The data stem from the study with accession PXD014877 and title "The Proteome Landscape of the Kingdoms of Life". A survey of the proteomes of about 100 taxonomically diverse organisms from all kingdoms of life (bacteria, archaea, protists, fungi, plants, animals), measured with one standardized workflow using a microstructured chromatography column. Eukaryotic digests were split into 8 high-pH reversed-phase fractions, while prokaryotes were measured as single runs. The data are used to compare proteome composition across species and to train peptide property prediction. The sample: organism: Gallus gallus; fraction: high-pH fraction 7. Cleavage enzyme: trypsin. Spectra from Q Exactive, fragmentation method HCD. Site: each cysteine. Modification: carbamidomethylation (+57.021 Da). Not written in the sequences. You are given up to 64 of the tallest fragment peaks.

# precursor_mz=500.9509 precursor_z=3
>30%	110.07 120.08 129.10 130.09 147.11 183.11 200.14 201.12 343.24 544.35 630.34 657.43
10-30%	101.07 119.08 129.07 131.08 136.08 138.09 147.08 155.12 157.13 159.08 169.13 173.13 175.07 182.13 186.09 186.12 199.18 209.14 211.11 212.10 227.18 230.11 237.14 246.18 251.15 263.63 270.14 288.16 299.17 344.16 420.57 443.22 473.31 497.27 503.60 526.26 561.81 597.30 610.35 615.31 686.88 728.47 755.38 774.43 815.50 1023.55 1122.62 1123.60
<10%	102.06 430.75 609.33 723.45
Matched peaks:
101.07 → Imm-Q
129.10 → y1-H2O
130.09 → y1-NH3
147.11 → y1
212.10 → b2-H2O
230.11 → b2
246.18 → y2
299.17 → internal IAN
344.16 → b3
443.22 → b4
473.31 → y4
526.26 → b5-H2O
544.35 → y5
597.30 → b6-H2O
615.31 → b6
657.43 → y6
728.47 → y7
815.50 → y8
Best hit: TQNVTAASAIANIVK - near certain, 99%
Elemental formula: C64H113N19O22 | Theoretical neutral mass: 1499.8308 Da | Matched intensity: 35% | Source protein: T-complex protein 1 subunit alpha (TCP1, Q5ZMG9) | Position in protein: 22-36 | Organism: Gallus gallus | Order taken from the database: T1-Q2, T5-A6, N12-I13